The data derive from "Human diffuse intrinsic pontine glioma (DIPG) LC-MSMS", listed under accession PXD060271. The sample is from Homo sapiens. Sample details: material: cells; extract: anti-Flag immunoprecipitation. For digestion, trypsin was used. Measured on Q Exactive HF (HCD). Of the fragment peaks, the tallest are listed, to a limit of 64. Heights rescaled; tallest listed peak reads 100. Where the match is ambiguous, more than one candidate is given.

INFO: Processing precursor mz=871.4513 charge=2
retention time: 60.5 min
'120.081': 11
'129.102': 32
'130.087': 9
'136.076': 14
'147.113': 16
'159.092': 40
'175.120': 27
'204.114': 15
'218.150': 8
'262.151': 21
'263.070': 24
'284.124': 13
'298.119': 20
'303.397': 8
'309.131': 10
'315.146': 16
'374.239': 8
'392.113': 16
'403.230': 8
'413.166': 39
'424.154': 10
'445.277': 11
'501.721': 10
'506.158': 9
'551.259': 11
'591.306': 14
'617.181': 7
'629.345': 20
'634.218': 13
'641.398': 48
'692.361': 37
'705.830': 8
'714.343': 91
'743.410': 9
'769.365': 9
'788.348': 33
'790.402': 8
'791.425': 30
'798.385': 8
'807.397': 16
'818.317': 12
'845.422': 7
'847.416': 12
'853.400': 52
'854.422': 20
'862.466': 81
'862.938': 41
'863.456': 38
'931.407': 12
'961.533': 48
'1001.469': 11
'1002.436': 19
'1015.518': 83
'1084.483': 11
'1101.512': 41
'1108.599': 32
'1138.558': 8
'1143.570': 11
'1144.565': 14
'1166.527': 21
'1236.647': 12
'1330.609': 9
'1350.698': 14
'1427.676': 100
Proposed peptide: NH[Carbamidomethyl]DHQEIAVPVANLK, 65% or [Carbamidomethyl]-NHDHQEIAVPVANLK, 5%
The doubt is over which residue is modified.
Precursor neutral mass: 1740.888 Da
Peak identities (first sequence):
y1+ +K 147.113
y3+ +NL 374.239
y4+ +A 445.277
y6+ +PV 641.398
b2+ +NH[Carbamidomethyl] 309.131
b3+ +D 424.154
b6+ +HQE 818.317
b7+ +I 931.407
b8+ +A 1002.436
b8++ 501.721
b9+ +V 1101.512
b9++ 551.259
y1-H2O+ 129.102
y1-NH3+ 130.087
b9-NH3+ 1084.483
parent-NH3++ 862.938